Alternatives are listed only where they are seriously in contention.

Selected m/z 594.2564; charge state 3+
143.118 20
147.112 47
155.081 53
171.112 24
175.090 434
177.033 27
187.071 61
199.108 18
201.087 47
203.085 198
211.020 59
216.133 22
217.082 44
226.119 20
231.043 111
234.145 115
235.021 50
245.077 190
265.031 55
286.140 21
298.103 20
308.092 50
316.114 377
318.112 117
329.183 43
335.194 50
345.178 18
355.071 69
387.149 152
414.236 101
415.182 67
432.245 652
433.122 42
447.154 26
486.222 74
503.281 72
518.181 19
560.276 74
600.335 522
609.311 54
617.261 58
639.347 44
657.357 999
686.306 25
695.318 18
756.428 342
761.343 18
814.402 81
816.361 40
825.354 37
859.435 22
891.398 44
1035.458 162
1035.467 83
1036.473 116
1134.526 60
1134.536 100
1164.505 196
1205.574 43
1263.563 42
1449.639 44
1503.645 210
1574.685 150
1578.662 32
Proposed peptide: MADEAVC(gsh)VGPAPTSK (confidence 0.90)
Modified residues: glutathionylation on C7
Error: -0.2 ppm
Share of listed intensity explained: 74%
Backbone bonds with an ion: 14 of 14
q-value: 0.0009
Protein: Propionyl-CoA carboxylase alpha chain, mitochondrial (PCCA, P05165)
Location: 105-119
Precursor neutral mass: 1779.747 Da
What each peak is: 143.118 (int. AV-CO), 147.112 (y1), 155.081 (int. GP), 171.112 (int. AV), 175.090 (a2), 187.071 (int. AD), 199.108 (int. PT), 201.087 (int. EA), 203.085 (b2), 216.133 (y2-H2O), 217.082 (int. DE-CO), 226.119 (int. GPA), 234.145 (y2), 245.077 (int. DE), 286.140 (int. PTS), 298.103 (int. ADE-H2O), 316.114 (int. ADE), 318.112 (b3), 329.183 (y7²⁺), 335.194 (y3), 387.149 (int. ADEA), 414.236 (y4-H2O), 415.182 (int. DEAV), 432.245 (y4), 447.154 (b4), 503.281 (y5), 600.335 (y6), 617.261 (b6), 639.347 (y7-H2O), 657.357 (y7), 756.428 (y8), 816.361 (y14-H2O²⁺), 825.354 (y14²⁺), 1164.505 (y9), 1263.563 (y10), 1578.662 (y13)

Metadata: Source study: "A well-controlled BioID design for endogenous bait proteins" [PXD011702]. Species: Homo sapiens. Experimental condition: strain: HCT116; material: cells; treatment: doxorubicin and biotin; dose: doxorubicin 1 µM; biotin 50 µM; time: 24 h; medium: McCoy's 5A with dialyzed FBS; extract: streptavidin enrichment of biotinylated proteins. Peptides were produced with trypsin as the protease. Instrument | Q Exactive. Multiply charged fragments may be listed at their singly charged m/z, since the data were charge-deconvoluted.